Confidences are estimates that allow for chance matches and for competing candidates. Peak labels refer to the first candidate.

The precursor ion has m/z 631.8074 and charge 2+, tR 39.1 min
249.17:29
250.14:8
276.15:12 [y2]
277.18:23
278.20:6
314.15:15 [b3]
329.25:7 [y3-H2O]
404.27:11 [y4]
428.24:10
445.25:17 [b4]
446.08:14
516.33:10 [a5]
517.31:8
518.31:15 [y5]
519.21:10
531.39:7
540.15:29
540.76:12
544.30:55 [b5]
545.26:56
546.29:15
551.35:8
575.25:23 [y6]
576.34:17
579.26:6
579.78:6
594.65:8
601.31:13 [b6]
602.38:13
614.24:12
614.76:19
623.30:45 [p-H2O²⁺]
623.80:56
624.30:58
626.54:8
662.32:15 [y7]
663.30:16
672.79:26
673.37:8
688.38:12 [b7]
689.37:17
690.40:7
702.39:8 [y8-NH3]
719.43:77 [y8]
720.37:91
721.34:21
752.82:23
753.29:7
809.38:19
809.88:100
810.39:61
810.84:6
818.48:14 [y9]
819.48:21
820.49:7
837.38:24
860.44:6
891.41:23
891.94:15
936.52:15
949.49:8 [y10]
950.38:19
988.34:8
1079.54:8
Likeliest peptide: AIEMVGSGNGATR
P(correct): 0.99
Next best: none
PTMs: none | Formula: C50H87N17O19S | Monoisotopic mass: 1261.6085 Da | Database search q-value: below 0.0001 | From protein: peptidylprolyl isomerase (AB1Y20_008117, A0AB34IUI5) | Residues: 352-364 | Organism: Prymnesium parvum | Observed mass: 1261.600 Da

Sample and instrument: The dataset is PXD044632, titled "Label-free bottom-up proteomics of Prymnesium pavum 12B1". Sample source (organism): Prymnesium parvum. Sample details: strain: 12B1; material: lyophilized cell pellet; extract: tryptic peptides (urea/SDS lysate). Cleavage enzyme: trypsin. Which instrument and fragmentation? Orbitrap Fusion and CID. Fragment m/z values are accurate only to about 0.5.